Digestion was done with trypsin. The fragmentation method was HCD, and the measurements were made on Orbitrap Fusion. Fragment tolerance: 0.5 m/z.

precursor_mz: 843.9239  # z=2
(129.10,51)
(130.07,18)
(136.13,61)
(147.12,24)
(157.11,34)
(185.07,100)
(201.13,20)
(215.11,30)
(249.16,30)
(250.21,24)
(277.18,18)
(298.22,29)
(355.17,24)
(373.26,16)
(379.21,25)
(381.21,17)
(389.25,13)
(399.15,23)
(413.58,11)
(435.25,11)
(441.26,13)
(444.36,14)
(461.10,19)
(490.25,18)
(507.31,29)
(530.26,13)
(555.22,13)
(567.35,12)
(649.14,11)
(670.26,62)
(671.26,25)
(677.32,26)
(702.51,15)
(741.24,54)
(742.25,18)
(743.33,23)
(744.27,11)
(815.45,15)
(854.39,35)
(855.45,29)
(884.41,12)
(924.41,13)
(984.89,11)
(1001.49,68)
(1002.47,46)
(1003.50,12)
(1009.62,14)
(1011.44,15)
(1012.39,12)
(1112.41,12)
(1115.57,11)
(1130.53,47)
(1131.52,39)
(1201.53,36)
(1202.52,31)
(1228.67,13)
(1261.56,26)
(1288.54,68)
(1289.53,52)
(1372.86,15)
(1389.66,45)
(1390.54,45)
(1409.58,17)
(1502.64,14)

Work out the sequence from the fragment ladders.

Neutral mass 1685.833 Da (precursor m/z 843.9239, 2+).

Here is the y series, read from the C-terminus and starting from water plus a proton (19.018):
y1 147.12: +128.10 = K/Q
y3 379.21: +232.09 = maybe C + E, or M + T; order not shown
y4 507.31: +128.10 = K/Q
y5 670.26: +162.95 = Y
y6 741.24: +70.98 = A
y7 854.39: +113.15 = L/I
y8 1001.49: +147.10 = F
y9 1130.53: +129.04 = E
y10 1201.53: +71.00 = A
y11 1288.54: +87.01 = S
y12 1389.66: +101.12 = T
y13 1502.64: +112.98 = L/I
How far from the last y ion to MH+? 184.20 = maybe A + L/I, or P + S; order not shown

Stepping through the b ions from the N-terminus, beginning from a proton (1.007):
b2 185.07: +184.06 = maybe A + L/I, or P + S; order not shown
b3 298.22: +113.15 = L/I
b4 399.15: +100.93 = T

Reading, N- to C-terminus: (184.06 Da)LTSAEFLAY(K/Q)(232.09 Da)(K/Q) (unresolved stretches are given as masses). Each L may be isoleucine.

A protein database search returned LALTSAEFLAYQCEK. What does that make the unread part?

LA weighs 184.121, for the gap of 184.06.
CE weighs 232.052, for the gap of 232.09.
Calculated mass 1685.833 Da; observed 1685.833 Da.

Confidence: 99%
Assignments: 129.10 [y(1)-H2O], 136.13 [Imm-Y], 147.12 [y(1)], 157.11 [a(2)], 185.07 [b(2)], 298.22 [b(3)], 379.21 [y(3)], 381.21 [b(4)-H2O], 399.15 [b(4)], 490.25 [y(4)-NH3], 507.31 [y(4)], 670.26 [y(5)], 671.26 [y(5) isotope], 741.24 [y(6)], 742.25 [y(6) isotope], 815.45 [b(8)-H2O], 854.39 [y(7)], 1001.49 [y(8)], 1002.47 [y(8) isotope], 1130.53 [y(9)], 1131.52 [y(9) isotope], 1201.53 [y(10)], 1202.52 [y(10) isotope], 1288.54 [y(11)], 1289.53 [y(11) isotope], 1389.66 [y(12)], 1390.54 [y(12) isotope], 1502.64 [y(13)]